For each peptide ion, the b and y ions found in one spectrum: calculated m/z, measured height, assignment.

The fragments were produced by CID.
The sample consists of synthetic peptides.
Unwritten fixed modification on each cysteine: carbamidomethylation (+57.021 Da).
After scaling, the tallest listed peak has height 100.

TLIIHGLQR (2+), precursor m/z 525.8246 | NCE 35
175.119 4 y1
215.139 40 b2
303.178 5 y2
305.675 23 y5^2
328.223 39 b3
362.217 24 y6^2
374.739 3 b7^2
416.262 6 y3
418.759 100 y7^2
438.769 1 b8^2
441.307 10 b4
473.283 64 y4
475.301 9 y8^2
578.366 25 b5
610.342 94 y5
635.388 4 b6
723.426 70 y6
748.472 6 b7
836.510 38 y7
876.530 5 b8

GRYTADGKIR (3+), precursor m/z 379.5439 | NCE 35
175.119 5 y1
208.653 2 y3^2
214.130 2 b2
237.163 100 y4^2
288.203 29 y2
294.677 7 y5^2
330.195 2 y6^2
332.656 3 b6^2
361.167 5 b7^2
416.298 2 y3
462.251 1 y8^2
473.319 7 y4
478.241 3 b4
481.756 2 b9^2
549.278 4 b5
588.346 4 y5
664.305 42 b6
721.326 1 b7

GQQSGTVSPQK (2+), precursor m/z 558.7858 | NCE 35
186.087 11 b2
314.146 11 b3
358.701 6 y7^2
372.224 39 y3
401.178 22 b4
458.199 33 b5
459.256 100 y4
466.246 61 y9^2
559.247 11 b6
658.315 28 b7
659.372 67 y6
716.394 33 y7
745.348 22 b8
803.426 44 y8
931.484 39 y9
970.459 11 b10

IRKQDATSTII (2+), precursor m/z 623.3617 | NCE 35
245.186 4 y2
270.192 5 b2
346.234 2 y3
356.709 3 b6^2
398.287 6 b3
407.233 4 b7^2
433.266 5 y4
450.749 9 b8^2
488.769 2 y9^2
501.272 19 b9^2
526.346 10 b4
534.313 4 y5
557.814 100 b10^2
566.820 15 y10^2
605.350 59 y6
641.373 19 b5
712.410 10 b6
813.458 14 b7
848.436 2 y8
900.490 5 b8
976.531 3 y9
1001.537 9 b9
1114.621 3 b10

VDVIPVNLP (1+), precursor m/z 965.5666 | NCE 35
314.171 3 b3
343.198 10 y3
427.255 8 b4
524.308 29 b5
539.319 100 y5
623.376 81 b6
652.403 8 y6
737.419 14 b7
751.471 4 y7
850.503 1 b8
866.498 4 y8

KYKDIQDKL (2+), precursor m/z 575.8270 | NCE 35
260.197 13 y2
292.166 10 b2
375.224 7 y3
388.719 2 b6^2
420.261 10 b3
430.248 2 y7^2
446.232 5 b7^2
503.282 13 y4
510.280 100 b8^2
511.779 30 y8^2
535.287 18 b4
616.366 18 y5
648.372 8 b5
731.393 13 y6
776.430 13 b6
859.488 19 y7
891.457 47 b7
1022.552 26 y8

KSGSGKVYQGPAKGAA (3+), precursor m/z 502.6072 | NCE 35
346.208 2 y4
404.222 2 b8^2
431.725 1 y9^2
468.251 4 b9^2
481.259 3 y10^2
496.762 31 b10^2
514.298 4 y6
545.304 3 b6
571.320 14 y7
573.817 2 y12^2
580.807 4 b12^2
617.333 2 y13^2
644.854 14 b13^2
645.844 25 y14^2
673.365 1 b14^2
689.360 100 y15^2
699.378 2 y8
708.883 1 b15^2
807.436 2 b8
862.442 2 y9
961.510 1 y10

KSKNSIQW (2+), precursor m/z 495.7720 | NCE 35
205.097 61 y1
216.134 6 b2
329.698 6 b6^2
333.156 23 y2
344.229 10 b3
388.208 13 y6^2
393.727 39 b7^2
431.725 10 y7^2
446.240 10 y3
458.272 23 b4
533.272 6 y4
545.304 10 b5
647.315 10 y5
658.388 39 b6
775.410 10 y6
786.447 100 b7
862.442 39 y7